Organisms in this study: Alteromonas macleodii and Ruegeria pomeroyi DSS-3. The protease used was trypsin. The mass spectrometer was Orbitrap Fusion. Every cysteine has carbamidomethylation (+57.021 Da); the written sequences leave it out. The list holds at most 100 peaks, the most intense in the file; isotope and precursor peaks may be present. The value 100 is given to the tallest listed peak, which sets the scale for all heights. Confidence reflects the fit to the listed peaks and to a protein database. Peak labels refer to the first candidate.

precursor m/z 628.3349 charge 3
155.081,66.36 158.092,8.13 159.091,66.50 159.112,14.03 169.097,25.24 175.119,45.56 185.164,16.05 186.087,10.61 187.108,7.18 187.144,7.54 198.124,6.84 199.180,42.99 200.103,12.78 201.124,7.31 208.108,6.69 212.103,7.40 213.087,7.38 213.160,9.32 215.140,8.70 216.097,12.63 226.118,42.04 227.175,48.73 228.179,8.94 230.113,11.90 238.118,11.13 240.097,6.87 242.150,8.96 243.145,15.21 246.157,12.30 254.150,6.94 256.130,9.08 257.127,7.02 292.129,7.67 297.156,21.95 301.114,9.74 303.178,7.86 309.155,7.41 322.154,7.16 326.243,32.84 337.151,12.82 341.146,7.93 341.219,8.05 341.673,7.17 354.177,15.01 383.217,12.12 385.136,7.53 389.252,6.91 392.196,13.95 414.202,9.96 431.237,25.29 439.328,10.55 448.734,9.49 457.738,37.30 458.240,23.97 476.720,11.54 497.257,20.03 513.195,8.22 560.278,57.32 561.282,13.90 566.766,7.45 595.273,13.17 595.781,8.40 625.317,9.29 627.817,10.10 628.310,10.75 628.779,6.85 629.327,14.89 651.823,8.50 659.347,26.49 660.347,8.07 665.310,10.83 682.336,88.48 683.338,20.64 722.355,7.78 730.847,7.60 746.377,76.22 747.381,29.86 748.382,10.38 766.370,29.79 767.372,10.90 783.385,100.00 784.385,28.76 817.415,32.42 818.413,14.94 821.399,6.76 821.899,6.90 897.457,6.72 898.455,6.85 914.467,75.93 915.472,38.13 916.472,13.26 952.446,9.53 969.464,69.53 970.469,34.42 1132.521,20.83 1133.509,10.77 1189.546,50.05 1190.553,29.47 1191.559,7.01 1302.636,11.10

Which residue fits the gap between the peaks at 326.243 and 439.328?
Between the peaks lies a gap of 113.085, matching leucine or isoleucine (L/I), for which the residue mass is 113.084.

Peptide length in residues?
Length: 17 residues.

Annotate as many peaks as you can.
y1 +R: 175.119
y2 +Q: 303.178
y3 +Q: 431.237
y4 +E: 560.278
y5 +V: 659.347
y6 +S: 746.377
y7 +A: 817.415
y8 +P: 914.467
y8^2+: 457.738
b2 +LI: 227.175
b3 +V: 326.243
b4 +I: 439.328
y1-NH3: 158.092
y8-H2O^2+: 448.734
a2: 199.180
int(PAS-H2O): 238.118
int(PAS): 256.130
int(QGD): 301.114
int(VIQ): 341.219
b2 13C: 228.179
y8^2+ 13C: 458.240
y4 13C: 561.282
y5 13C: 660.347
y6 13C: 747.381
y6 13C2: 748.382
y7 13C: 818.413
y8 13C: 915.472
y8 13C2: 916.472

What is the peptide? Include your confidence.
1. LIVIQGDTEPASVEQQR (0.99)
Apparently also in the isolation window: GPAQAGTLGYWTGQNHAR, 3+, precursor 628.97. Ions: b2 155.081, b3 226.118, y2 246.157, b4 354.177, y3 383.217, y4 497.257, y5 625.317, y6 682.336, y7 783.385, y8 969.464, y9 1132.521, y10 1189.546, y11 1302.636